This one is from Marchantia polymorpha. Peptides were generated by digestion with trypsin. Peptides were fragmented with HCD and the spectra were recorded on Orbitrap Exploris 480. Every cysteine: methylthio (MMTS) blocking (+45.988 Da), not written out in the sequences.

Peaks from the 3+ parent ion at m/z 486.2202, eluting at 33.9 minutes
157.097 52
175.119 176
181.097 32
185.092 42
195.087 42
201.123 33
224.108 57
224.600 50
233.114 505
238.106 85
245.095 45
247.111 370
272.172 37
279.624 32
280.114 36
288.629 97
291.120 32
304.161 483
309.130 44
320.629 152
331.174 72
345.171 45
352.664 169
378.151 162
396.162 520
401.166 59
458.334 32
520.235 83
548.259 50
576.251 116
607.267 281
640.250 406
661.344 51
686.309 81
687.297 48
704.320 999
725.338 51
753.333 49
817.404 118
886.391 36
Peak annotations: [(175.119, "y1"), (304.161, "y2"), (520.235, "y4"), (607.267, "y5"), (704.320, "y6"), (352.664, "y6^2"), (817.404, "y7"), (195.087, "b2"), (309.130, "b3"), (396.162, "b4"), (247.111, "b5^2"), (640.250, "b6"), (320.629, "b6^2"), (753.333, "b7"), (686.309, "y6-H2O"), (687.297, "y6-NH3"), (291.120, "b3-H2O"), (378.151, "b4-H2O"), (238.106, "b5-H2O^2"), (576.251, "b6-CH4SO"), (725.338, "a7"), (157.097, "internal SP-CO"), (185.092, "internal SP"), (245.095, "internal PM[Oxidation]"), (401.166, "internal PSTD")]
Top hit: HGNSPM[Oxidation]LPSTDER
Conf.: 99%
Modifications: oxidation on M6
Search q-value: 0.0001
Measured neutral mass: 1455.639 Da
Residues the ladder does not order: H1-G2, T10-D11